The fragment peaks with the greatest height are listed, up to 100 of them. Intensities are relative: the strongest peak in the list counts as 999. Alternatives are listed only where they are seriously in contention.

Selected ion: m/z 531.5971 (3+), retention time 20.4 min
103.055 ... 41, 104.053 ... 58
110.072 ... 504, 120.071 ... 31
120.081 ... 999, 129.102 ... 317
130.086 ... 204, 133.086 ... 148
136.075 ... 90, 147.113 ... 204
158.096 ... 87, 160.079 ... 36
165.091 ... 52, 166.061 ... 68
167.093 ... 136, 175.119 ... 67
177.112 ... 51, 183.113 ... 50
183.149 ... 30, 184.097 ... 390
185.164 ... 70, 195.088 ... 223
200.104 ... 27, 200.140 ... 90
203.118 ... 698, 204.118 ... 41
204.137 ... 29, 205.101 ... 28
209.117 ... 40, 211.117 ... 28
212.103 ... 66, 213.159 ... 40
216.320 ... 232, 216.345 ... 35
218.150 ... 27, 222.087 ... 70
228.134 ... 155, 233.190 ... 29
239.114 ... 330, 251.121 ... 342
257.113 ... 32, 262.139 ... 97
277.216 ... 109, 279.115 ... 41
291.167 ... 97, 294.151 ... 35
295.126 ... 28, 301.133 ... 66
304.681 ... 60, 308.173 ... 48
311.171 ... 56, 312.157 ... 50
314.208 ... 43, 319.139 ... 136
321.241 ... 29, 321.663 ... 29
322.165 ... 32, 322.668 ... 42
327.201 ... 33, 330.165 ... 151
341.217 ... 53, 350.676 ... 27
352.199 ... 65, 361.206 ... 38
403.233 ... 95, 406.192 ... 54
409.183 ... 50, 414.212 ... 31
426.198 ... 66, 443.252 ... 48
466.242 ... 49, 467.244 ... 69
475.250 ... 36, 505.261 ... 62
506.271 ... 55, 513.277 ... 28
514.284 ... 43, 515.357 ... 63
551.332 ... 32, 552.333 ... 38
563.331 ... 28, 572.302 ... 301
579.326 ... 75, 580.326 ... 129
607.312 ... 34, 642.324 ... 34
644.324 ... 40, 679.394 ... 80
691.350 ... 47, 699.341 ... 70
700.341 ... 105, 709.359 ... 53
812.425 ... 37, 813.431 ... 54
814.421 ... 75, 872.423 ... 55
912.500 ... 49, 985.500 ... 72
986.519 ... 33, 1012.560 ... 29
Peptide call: FMTK(succ)IYHPNVDK
Conf.: 0.99
Calculated mass: 1591.7705 Da; Precursor error: -0.6 ppm; Bond coverage: 10 of 11; Measured neutral mass: 1591.769 Da; Order not fixed by the main ion series: F1-M2
Interpreted peaks: Imm-M (104.05) | Imm-H (110.07) | Imm-F (120.08) | y1-H2O (129.10) | y1-NH3 (130.09) | Imm-Y (136.08) | y1 (147.11) | a2 (251.12) | y2 (262.14) | b2 (279.12) | internal PNV (311.17) | y3 (361.21) | internal IYH (414.21) | internal PNVD (426.20) | y4 (475.25) | internal K(succ)IY (505.26) | y5 (572.30) | y9++ (607.31) | internal K(succ)IYH (642.32) | y6-H2O (691.35) | y6 (709.36) | y7 (872.42) | y8 (985.50)

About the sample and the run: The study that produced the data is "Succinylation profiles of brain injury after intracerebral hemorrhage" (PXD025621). The sample material stems from Mus musculus. Conditions of this sample: strain: C57BL/6; material: brain tissue; treatment: sham (saline injection); time: 3 days after surgery; extract: succinyllysine-enriched peptides. The digesting enzyme was trypsin. Tandem mass spectra were obtained on Q Exactive HF by means of HCD fragmentation.